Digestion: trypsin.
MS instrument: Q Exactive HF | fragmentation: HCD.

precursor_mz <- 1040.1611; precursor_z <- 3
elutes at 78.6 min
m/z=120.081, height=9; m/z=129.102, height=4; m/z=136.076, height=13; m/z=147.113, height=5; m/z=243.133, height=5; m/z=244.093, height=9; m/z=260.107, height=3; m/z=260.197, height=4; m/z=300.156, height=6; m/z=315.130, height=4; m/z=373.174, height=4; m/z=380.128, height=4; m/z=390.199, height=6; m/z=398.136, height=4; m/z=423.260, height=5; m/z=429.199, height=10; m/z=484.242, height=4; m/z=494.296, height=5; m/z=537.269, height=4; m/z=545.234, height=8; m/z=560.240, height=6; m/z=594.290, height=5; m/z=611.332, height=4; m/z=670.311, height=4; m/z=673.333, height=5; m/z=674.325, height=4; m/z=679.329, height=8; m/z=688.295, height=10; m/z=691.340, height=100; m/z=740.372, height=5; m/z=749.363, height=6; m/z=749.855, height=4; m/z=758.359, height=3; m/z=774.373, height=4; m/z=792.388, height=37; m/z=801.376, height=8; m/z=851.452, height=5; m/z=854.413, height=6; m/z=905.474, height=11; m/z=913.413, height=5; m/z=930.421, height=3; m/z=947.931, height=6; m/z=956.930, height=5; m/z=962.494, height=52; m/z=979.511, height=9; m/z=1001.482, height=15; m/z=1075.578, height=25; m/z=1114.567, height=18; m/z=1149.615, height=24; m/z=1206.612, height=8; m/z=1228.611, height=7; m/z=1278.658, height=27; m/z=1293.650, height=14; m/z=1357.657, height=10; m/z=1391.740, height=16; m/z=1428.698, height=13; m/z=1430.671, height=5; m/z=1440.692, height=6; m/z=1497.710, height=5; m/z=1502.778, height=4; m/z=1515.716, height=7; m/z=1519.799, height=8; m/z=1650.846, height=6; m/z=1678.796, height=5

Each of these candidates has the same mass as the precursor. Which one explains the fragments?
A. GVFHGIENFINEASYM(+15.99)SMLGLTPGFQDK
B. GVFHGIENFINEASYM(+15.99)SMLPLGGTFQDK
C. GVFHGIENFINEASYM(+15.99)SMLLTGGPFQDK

It is A, GVFHGIENFINEASYM(+15.99)SMLGLTPGFQDK.

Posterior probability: 0.99
Peak annotations:
immonium F	120.08
a2	129.10
immonium Y	136.08
y1	147.11
internal IE	243.13
internal EN	244.09
internal NEA	315.13
y3-NH3	373.17
internal SYM(+15.99)-H2O	380.13
y3	390.20
internal SYM(+15.99)	398.14
y4	537.27
internal PGFQD	545.23
y5	594.29
b6	611.33
y6-H2O	673.33
b12²⁺	679.33
y6	691.34
b7	740.37
b14-H2O²⁺	749.36
b14-NH3²⁺	749.86
b14²⁺	758.36
y7-H2O	774.37
y7	792.39
b8	854.41
y8	905.47
b16²⁺	913.41
b17-H2O²⁺	947.93
b17²⁺	956.93
y9	962.49
b9	1001.48
y10	1075.58
b10	1114.57
y11	1206.61
b11	1228.61
y12	1293.65
b12	1357.66
b13	1428.70
y13	1440.69
b14-H2O	1497.71
b14	1515.72
b15	1678.80
Apparently also in the isolation window: ADLEMQIEGLQDELAYLK (2+), giving y2 260.20, b3 300.16, y3 423.26, b4 429.20, y4 494.30, b5 560.24, b6 688.30, b7 801.38, y7 851.45, b8 930.42, y8 979.51, y10 1149.62, y11 1278.66, y12 1391.74, y13 1519.80, y14 1650.85